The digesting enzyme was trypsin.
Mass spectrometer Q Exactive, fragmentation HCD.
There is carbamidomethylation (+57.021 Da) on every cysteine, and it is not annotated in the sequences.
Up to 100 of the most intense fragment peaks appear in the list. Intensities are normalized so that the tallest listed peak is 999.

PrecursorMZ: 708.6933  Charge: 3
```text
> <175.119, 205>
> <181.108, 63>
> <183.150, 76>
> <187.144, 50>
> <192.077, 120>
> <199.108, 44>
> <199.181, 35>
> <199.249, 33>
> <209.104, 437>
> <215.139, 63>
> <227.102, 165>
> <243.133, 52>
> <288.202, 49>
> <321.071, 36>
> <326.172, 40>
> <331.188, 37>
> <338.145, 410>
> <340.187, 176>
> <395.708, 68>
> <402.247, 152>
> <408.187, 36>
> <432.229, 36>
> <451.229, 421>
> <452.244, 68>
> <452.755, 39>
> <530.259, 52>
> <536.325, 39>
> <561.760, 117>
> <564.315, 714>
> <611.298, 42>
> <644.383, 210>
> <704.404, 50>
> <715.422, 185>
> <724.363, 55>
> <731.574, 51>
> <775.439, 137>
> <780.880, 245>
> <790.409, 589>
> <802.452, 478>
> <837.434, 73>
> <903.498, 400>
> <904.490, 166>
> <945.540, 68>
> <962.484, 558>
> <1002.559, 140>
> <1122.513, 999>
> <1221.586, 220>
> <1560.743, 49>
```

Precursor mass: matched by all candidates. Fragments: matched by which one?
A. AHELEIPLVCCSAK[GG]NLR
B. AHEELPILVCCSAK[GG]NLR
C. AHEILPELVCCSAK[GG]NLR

Choose C, AHEILPELVCCSAK[GG]NLR. Tally of matched b and y ions: 20 for A, 18 for B and 24 for C.

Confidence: 0.99
Fragment matches:
- 175.119: y1
- 288.202: y2
- 402.247: y3
- 644.383: y4
- 715.422: y5
- 802.452: y6
- 962.484: y7
- 1122.513: y8
- 561.760: y8++
- 1221.586: y9
- 611.298: y9++
- 1560.743: y12
- 780.880: y12++
- 837.434: y13++
- 209.104: b2
- 338.145: b3
- 451.229: b4
- 564.315: b5
- 331.188: b6++
- 790.409: b7
- 395.708: b7++
- 903.498: b8
- 452.244: b8++
- 1002.559: b9
- 181.108: a2
- 199.108: internal PE-CO
- 215.139: internal EI-CO
- 227.102: internal PE
- 243.133: internal EI
- 321.071: internal CC
- 340.187: internal LPE